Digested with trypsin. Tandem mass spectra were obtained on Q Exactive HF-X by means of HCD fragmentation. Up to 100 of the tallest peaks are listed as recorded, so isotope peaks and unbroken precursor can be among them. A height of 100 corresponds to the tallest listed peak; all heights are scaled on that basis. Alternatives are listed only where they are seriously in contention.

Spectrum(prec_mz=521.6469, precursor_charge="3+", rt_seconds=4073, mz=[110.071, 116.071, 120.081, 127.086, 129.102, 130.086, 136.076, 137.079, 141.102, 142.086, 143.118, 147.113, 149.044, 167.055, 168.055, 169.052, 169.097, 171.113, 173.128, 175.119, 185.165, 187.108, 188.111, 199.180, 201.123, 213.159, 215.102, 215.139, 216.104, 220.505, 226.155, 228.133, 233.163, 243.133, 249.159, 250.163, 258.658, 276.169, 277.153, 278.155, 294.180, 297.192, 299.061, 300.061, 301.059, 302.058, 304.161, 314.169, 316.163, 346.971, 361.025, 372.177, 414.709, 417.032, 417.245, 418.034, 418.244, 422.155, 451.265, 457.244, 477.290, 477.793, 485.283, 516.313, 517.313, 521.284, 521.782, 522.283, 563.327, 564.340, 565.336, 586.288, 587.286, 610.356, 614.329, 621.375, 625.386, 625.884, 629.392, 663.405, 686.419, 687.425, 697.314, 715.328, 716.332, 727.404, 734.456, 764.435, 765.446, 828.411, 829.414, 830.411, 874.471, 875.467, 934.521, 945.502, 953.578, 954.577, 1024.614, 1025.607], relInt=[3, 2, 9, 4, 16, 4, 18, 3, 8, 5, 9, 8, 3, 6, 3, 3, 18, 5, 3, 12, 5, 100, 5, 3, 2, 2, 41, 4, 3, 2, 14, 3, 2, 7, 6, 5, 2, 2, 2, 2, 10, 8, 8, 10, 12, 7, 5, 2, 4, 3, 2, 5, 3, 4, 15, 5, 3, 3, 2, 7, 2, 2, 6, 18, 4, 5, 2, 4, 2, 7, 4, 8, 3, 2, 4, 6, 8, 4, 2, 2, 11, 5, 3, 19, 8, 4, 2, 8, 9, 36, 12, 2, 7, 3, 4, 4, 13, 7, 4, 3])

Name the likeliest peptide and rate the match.
VDVPKAPGLGLVLER
ID confidence: high

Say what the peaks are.
a2 = 187.108, b2 = 215.102, y4 = 516.313, y3 = 417.245, y9 = 953.578, y1 = 175.119, y6 = 686.419, internal PKA = 297.192, y12²⁺ = 625.386, b8 = 764.435, y9 M+1 = 954.577, b13-H2O²⁺ = 621.375, a2 M+1 = 188.111, y2 = 304.161, y6 M+1 = 687.425, y10 = 1024.614, y12²⁺ M+1 = 625.884, y4 M+1 = 517.313, b12-NH3²⁺ = 565.336, b10 = 934.521, b2 M+1 = 216.104, internal GLG = 228.133, y3 M+1 = 418.244, y5 = 629.392, b3 = 314.169, y4²⁺ = 258.658, internal PKAPG = 451.265, b6 = 610.356, y9²⁺ = 477.290, y9²⁺ M+1 = 477.793
Looks chimeric with: DVIEEYFK/2 at m/z 521.76, with y1 = 147.113, y2 = 294.180, y3 = 457.244, y4 = 586.288, y5 = 715.328, y6 = 828.411